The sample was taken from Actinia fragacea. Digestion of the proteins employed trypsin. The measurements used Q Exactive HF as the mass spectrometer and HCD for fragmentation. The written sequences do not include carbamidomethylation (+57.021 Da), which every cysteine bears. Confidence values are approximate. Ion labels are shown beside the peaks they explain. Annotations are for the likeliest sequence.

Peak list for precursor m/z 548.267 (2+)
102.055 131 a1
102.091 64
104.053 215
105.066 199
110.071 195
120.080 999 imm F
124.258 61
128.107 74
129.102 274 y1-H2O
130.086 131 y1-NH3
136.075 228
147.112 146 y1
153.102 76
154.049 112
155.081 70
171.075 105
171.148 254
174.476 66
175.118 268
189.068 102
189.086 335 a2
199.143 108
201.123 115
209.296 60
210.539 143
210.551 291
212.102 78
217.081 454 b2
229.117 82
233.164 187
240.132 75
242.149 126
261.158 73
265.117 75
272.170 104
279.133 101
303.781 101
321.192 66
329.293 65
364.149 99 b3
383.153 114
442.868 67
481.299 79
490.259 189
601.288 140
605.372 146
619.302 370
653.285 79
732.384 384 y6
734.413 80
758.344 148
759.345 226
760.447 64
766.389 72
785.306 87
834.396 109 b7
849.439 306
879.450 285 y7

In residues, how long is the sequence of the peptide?
Number of residues: 9.

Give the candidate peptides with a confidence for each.
1) ESFNKDLDK (95%)